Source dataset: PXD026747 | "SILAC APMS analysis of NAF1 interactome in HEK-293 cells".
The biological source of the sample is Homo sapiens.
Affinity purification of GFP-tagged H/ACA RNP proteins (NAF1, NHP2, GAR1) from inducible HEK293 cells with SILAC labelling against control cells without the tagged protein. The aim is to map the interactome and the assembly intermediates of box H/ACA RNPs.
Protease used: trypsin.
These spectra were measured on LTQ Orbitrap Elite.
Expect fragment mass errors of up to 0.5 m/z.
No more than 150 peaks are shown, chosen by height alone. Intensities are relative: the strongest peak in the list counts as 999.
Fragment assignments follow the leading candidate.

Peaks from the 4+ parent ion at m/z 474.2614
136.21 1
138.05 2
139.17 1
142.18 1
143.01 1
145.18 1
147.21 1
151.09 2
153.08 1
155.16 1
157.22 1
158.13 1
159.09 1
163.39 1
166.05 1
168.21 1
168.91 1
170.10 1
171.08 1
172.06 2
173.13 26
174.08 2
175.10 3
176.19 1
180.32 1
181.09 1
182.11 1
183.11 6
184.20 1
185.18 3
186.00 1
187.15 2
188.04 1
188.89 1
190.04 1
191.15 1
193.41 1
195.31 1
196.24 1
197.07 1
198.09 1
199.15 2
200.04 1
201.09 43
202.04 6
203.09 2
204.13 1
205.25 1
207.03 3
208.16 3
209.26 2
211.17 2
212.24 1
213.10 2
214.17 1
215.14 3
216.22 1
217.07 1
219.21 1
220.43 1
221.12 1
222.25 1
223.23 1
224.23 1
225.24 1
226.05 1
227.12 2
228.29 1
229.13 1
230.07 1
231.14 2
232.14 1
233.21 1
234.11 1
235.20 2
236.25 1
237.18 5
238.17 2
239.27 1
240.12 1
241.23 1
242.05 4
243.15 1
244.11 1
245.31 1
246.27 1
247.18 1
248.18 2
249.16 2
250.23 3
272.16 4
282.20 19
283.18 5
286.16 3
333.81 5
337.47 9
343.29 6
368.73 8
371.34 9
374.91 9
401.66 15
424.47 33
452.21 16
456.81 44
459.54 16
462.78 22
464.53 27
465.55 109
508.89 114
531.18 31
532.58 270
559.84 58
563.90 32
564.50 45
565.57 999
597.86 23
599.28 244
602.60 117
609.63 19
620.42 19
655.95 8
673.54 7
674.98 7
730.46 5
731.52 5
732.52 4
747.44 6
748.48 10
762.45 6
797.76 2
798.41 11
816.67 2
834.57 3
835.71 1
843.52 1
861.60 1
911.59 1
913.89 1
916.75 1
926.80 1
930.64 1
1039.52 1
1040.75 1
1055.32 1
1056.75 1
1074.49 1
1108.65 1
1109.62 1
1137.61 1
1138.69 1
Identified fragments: y10^2+ 531.18, y15^3+ 508.89, y16^3+ +A 532.58, y18^3+ +TV 599.28, b2 +VT 201.09, a2 173.13, y17^3+ or y5 565.57
Hits:
  VTVAGGVHISGLHTESAPR(+6), probability 70%
  another sequence or form, probability 30%
Precursor neutral mass: 1893.016 Da